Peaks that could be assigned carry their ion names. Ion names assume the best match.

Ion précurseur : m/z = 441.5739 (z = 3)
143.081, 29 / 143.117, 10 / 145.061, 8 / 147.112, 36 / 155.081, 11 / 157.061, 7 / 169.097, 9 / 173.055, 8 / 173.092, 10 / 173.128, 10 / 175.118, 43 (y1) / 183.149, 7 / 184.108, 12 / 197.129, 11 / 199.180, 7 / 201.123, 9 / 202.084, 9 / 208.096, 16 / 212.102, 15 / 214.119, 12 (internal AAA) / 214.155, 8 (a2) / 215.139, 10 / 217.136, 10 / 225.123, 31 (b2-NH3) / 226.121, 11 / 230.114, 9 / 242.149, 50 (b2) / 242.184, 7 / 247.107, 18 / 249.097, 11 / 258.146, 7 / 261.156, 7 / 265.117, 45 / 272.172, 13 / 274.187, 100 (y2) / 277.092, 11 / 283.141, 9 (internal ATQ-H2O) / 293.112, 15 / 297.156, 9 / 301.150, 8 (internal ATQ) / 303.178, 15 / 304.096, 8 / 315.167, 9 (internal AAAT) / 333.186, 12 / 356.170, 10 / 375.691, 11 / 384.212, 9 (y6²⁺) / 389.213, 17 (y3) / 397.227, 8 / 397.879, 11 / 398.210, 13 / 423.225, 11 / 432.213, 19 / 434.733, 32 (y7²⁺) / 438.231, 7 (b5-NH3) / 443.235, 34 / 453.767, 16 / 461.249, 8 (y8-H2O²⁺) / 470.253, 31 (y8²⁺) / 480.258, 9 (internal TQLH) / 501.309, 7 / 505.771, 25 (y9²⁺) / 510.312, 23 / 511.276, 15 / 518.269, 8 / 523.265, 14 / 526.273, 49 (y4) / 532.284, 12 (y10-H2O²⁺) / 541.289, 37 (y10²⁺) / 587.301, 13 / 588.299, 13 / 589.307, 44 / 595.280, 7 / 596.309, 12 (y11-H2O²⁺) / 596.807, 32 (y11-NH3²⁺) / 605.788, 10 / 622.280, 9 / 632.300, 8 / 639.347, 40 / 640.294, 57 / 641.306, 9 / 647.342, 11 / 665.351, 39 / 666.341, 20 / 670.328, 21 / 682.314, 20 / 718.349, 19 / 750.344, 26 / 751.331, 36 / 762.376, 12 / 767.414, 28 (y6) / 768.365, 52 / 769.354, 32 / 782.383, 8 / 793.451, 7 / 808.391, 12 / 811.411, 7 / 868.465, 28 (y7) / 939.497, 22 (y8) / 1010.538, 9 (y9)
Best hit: LQAAATQLHDVR
How sure: secure
Next best: -
Formula: C56H95N19O18; Error: -7.8 ppm; Share of listed intensity explained: 35%; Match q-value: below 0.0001; Residues the ladder does not order: L1-Q2, Q7-L8

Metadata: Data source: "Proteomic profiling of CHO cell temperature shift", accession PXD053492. The sample analysed here came from Cricetulus griseus. Experimental condition: strain: CHO-K1 (monoclonal antibody producing); material: cells; medium: SFM-II; treatment: temperature shift to 31 °C. Protease: trypsin. Peptides were fragmented with HCD and the spectra were recorded on Orbitrap Eclipse.